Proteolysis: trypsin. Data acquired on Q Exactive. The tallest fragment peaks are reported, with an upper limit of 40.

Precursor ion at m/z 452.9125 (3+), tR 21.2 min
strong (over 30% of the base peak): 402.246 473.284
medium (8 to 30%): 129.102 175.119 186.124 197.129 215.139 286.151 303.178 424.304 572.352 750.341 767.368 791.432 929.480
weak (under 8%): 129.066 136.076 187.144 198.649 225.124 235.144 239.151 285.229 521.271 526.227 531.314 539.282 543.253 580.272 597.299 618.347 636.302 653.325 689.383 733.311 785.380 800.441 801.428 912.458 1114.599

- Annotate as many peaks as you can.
  y1 175.119, internal-GK 186.124, a2 215.139, b2-H2O 225.124, y2-NH3 286.151, y2 303.178, y3 402.246, y4 473.284, b5-H2O 539.282, y5 572.352, b6-H2O 653.325, b7-H2O 767.368, b7 785.380, y7 800.441, y8-NH3 912.458, y8 929.480, y10 1114.599

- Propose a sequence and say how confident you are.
  EIGKENNVAVQR
Assignment confidence: 0.99

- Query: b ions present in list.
  b7.

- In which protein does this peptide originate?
  DNA gyrase subunit B (gyrB, A0A0B7GWD5, Treponema phagedenis), residues 562 to 573.

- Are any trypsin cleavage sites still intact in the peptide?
  Yes, 1; the enzyme did not cut after K4.

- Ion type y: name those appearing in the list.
  y1, y2, y3, y4, y5, y7, y8 and y10.